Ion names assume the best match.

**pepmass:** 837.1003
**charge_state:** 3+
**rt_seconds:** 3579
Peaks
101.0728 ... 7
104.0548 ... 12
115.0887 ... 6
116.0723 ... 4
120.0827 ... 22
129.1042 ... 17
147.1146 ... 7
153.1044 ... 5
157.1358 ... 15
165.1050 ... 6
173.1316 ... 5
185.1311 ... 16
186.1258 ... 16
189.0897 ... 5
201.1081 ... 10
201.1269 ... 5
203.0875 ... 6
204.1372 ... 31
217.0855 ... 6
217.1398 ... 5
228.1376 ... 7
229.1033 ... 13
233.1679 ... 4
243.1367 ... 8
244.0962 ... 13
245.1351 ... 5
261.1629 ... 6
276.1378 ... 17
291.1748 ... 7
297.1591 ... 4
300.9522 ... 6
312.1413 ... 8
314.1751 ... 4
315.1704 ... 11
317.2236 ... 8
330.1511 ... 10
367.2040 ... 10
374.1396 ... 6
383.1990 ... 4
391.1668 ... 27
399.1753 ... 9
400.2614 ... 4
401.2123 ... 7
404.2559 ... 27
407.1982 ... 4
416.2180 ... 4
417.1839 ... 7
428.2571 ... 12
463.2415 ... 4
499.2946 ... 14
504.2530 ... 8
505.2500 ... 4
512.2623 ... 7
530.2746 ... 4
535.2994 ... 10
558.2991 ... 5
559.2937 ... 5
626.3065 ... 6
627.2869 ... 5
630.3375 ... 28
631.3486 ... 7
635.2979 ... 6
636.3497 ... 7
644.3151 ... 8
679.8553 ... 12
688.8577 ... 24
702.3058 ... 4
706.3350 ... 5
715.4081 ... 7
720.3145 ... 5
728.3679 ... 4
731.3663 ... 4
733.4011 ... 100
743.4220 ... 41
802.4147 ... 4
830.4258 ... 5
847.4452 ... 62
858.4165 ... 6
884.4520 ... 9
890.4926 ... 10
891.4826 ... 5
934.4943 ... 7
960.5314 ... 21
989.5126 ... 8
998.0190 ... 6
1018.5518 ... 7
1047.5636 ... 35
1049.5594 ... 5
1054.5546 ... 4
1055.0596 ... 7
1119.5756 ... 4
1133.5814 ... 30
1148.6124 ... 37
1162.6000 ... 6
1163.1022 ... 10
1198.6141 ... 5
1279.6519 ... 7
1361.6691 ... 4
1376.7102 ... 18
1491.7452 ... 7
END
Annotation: 733.4011 y_7; 847.4452 y_8; 743.4220 b_7; 1148.6124 y_11; 1047.5636 y_10; 204.1372 y_2; 1133.5814 b_10; 630.3375 b_6; 404.2559 y_4; 391.1668 int(FQD); 688.8577 y_13^2; 120.0827 immonium F; 960.5314 y_9; 1376.7102 y_13; 129.1042 y_1-H2O; 276.1378 int(FQ); 185.1311 int(IA); 186.1258 b_2; 157.1358 int(IA-CO); 499.2946 b_5; 244.0962 int(QD); 229.1033 int(PM); 428.2571 b_4; 679.8553 y_13-H2O^2; 104.0548 immonium M; 315.1704 b_3; 535.2994 y_5; 367.2040 y_7^2; 890.4926 b_8; 201.1081 int(PM-CO); 330.1511 int(PMT); 243.1367 int(EI); 504.2530 int(IFQD); 317.2236 y_3; 312.1413 int(PMT-H2O); 644.3151 int(PMTSLN); 228.1376 int(LN); 147.1146 y_1; 1279.6519 y_12; 417.1839 int(PMTS); 101.0728 immonium Q; 1491.7452 y_14; 1018.5518 b_9; 636.3497 y_6; 261.1629 int(IF); 203.0875 int(AM); 173.1316 int(SL-CO); 201.1269 int(SL); 830.4258 y_8-NH3; 217.1398 int(MI-CO); 189.0897 int(TS); 245.1351 int(MI); 233.1679 int(IF-CO); 416.2180 int(TSLN); 530.2746 int(PMTSL); 297.1591 b_3-H2O; 400.2614 a_4; 1361.6691 b_12; 314.1751 int(EIA); 463.2415 int(AMIF)
Likeliest peptide: GKEIAMIFQDPMTSLNPTMSIGK
Estimated confidence: high, 99%
Not ruled out: none
Mods: none; Molecular formula: C109H181N27O34S3; Theoretical neutral mass: 2508.2426 Da; Intensity explained: 80%; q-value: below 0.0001; Measured neutral mass: 2508.279 Da

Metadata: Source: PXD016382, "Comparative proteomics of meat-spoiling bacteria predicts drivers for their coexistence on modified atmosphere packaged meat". Conditions of this sample: material: bacterial cells; medium: meat simulation medium; time: exponential growth phase. The protein sample was treated with trypsin for digestion. Which instrument and fragmentation? Q Exactive HF-X and HCD.